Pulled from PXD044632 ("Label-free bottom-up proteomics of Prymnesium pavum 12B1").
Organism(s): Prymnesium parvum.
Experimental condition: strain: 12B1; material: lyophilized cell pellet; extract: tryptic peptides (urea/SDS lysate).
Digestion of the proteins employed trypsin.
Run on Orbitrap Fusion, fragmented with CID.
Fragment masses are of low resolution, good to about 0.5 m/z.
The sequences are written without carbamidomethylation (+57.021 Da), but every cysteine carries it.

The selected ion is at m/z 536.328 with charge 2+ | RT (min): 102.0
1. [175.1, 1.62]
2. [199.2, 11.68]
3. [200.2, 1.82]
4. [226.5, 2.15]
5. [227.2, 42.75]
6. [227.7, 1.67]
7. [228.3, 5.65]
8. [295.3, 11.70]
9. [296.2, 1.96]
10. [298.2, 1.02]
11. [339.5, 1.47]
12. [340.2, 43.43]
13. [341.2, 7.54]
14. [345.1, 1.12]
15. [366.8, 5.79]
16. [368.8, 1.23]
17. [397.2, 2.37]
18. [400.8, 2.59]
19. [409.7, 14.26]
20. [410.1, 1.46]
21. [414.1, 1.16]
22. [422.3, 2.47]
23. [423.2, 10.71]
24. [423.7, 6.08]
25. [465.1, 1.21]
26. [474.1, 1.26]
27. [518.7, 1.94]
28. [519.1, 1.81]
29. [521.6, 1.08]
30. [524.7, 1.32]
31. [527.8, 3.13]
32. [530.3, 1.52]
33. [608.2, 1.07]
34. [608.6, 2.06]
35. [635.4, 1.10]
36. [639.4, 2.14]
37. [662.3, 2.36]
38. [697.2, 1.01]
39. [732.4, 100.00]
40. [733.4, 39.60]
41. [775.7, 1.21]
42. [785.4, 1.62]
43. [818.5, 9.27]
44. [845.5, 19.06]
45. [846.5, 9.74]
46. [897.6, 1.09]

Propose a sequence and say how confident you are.
LLIPVFVDR 0.90

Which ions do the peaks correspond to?
732.4 is y6, 366.8 is y6^2, 845.5 is y7, 423.2 is y7^2, 227.2 is b2, 340.2 is b3, 199.2 is a2, 733.4 is y6 13C, 846.5 is y7 13C

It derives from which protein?
TIR domain-containing protein (AB1Y20_005755, A0AB34J0N1), residues 1530 to 1538.

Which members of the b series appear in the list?
b2 and b3.

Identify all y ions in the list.
y6 and y7.